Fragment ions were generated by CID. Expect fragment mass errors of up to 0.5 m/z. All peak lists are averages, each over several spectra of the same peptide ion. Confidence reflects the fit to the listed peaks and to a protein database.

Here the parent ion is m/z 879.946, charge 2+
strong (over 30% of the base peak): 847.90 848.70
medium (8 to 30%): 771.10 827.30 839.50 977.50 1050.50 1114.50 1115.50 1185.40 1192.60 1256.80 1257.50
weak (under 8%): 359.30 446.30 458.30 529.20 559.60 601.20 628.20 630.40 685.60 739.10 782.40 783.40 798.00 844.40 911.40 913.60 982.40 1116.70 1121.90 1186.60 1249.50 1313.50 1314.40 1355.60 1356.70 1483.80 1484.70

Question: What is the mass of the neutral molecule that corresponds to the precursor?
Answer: It comes to 1757.877 Da, via (m/z − 1.00728) × 2.

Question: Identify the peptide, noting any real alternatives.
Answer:
#1 AFGQVAAHEAM[+15.9949]ALGIEK	very strong, 99%

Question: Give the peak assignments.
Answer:
446.30: y4
628.20: b7-NH3
630.40: y6
771.10: y15++
782.40: b8
783.40: b8 isotope
844.40: y16++
911.40: b9
977.50: y9
982.40: b10
1114.50: y10
1185.40: y11
1186.60: y11 isotope
1256.80: y12
1313.50: b13
1314.40: b13 isotope
1355.60: y13

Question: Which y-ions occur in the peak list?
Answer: y4, y6, y9, y10, y11, y12, y13, y15 and y16.

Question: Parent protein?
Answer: Hydroxycarboxylate dehydrogenase B (hcxB, P30178), residues 88 to 104.

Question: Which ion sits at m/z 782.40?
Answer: The m/z 782.40 peak is b8, meaning the first 8 residues (AFGQVAAH), charge 1+.